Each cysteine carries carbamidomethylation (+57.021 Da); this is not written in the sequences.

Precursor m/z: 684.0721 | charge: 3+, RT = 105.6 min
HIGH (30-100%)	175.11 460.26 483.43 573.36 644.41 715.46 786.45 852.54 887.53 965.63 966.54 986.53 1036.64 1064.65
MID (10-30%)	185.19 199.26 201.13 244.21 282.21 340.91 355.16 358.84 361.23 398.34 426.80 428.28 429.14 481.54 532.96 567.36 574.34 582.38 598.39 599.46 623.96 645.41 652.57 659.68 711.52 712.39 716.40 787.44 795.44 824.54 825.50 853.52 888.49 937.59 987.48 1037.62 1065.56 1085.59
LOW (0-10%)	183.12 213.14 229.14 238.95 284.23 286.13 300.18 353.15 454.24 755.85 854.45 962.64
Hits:
- RTPVLLDGLVVTAAALVADR (prob. 0.99)
Modifications: none; Calculated mass: 2049.1946 Da; Matched intensity: 75%; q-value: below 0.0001; From protein: Nicotinate-nucleotide--dimethylbenzimidazole phosphoribosyltransferase (cobT, A0R064); Residues: 259-278; Measured neutral mass: 2049.194 Da
Annotated peaks: y1 at 175.11 | y3 at 361.23 | y4 at 460.26 | y5 at 573.36 | y6 at 644.41 | y7 at 715.46 | y8 at 786.45 | y9 at 887.53 | y10 at 986.53 | y11 at 1085.59 | b3 at 355.16 | b4 at 454.24 | b5 at 567.36 | b5++ at 284.23 | b6++ at 340.91 | b7 at 795.44 | b7++ at 398.34 | b8 at 852.54 | b8++ at 426.80 | b9 at 965.63 | b9++ at 483.43 | b10 at 1064.65 | b10++ at 532.96 | b11++ at 582.38 | b12-H2O++ at 623.96 | a8 at 824.54 | a9 at 937.59 | y5 isotope at 574.34 | y6 isotope at 645.41 | y7 isotope at 716.40 | y8 isotope at 787.44 | b8 isotope at 853.52 | y9 isotope at 888.49 | b9 isotope at 966.54 | y10 isotope at 987.48 | b10 isotope at 1065.56

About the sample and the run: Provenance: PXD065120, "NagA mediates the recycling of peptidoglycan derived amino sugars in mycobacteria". Sample origin: Mycolicibacterium smegmatis. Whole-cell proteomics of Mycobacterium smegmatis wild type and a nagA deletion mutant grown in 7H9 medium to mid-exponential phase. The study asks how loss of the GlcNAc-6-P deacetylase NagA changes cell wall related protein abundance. The sample: material: whole cells; medium: Middlebrook 7H9; time: mid-exponential phase (OD600 0.8); genotype: nagA deletion mutant. The proteins underwent trypsin digestion. Instrument used: Orbitrap Fusion. Expect fragment mass errors of up to 0.5 m/z.